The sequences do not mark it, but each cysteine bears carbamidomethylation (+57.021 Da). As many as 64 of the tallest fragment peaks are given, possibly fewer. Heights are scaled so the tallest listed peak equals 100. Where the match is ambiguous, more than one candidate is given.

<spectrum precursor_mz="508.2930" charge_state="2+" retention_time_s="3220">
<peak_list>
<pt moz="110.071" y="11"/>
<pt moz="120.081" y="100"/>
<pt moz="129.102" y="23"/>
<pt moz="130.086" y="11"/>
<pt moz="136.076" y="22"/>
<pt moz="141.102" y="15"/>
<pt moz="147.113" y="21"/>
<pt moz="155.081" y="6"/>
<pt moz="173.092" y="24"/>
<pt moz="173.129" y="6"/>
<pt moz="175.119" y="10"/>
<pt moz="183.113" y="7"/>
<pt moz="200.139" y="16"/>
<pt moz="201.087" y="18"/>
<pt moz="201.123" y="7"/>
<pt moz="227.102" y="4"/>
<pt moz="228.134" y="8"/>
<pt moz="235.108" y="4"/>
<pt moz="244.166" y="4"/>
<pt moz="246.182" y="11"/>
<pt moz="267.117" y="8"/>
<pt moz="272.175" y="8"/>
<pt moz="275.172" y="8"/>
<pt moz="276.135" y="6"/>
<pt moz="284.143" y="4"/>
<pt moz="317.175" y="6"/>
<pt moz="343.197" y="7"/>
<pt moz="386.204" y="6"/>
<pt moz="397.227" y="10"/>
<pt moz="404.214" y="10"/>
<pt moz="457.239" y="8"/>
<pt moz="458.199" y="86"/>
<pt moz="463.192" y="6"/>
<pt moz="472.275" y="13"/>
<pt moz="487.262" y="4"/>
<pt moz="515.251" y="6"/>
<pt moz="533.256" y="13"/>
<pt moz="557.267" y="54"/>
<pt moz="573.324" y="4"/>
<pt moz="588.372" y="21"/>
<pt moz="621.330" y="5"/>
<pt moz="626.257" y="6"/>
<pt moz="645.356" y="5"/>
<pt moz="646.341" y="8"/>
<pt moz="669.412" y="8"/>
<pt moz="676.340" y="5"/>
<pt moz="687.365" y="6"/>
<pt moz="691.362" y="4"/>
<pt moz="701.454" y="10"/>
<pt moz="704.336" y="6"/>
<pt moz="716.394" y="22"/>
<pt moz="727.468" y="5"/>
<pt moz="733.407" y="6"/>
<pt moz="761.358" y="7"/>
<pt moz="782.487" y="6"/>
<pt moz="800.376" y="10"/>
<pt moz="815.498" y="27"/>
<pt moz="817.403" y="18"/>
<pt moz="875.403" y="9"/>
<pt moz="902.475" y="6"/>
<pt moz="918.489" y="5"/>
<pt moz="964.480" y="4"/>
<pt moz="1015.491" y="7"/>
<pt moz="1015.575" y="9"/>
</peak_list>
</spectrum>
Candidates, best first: {"AENLTQLVK": 0.99}
Calculated mass: 1014.5710 Da | Precursor error: +0.5 ppm | Intensity explained: 22% | Precursor neutral mass: 1014.571 Da | Peptide ends: one end was not made by the enzyme | Residues whose order the peaks leave open: A1-E2, Q6-L7
Explained peaks:
m/z 815.498: y7
m/z 173.092: a2
m/z 129.102: y1-H2O
m/z 588.372: y5
m/z 147.113: y1
m/z 201.087: b2
m/z 130.086: y1-NH3
m/z 246.182: y2
m/z 701.454: y6
m/z 1015.575: p
m/z 244.166: y4++

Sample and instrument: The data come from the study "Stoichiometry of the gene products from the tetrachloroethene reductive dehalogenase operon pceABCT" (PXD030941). Proteins were digested with trypsin. The measurements were made on Orbitrap Exploris 480.